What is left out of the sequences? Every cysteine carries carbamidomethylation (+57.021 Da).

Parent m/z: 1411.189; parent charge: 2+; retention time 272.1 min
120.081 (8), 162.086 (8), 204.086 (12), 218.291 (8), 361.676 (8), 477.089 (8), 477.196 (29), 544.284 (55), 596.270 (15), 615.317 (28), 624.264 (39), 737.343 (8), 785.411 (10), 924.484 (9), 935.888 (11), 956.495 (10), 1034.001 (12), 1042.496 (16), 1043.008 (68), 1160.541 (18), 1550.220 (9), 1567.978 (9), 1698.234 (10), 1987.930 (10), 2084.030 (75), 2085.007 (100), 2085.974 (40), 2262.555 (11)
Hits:
- DVFDFIPGSDQLNVISCQGLAPSQGR as its M+1 isotope, 0.60
- anything else, 0.40
Assignments: y_5 (544.284) | y_6 +A (615.317) | y_11 (1160.541) | y_20 (2084.030) | y_20++ (1042.496) | b_4 (477.196) | b_5 +F (624.264) | b_6 +I (737.343) | y_20-NH3++ (1034.001) | a_5 (596.270) | imm. F (120.081)

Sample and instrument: Derived from Homo sapiens. The sample: fraction: 03. enzyme=trypsin. Ion dissociation was performed by HCD.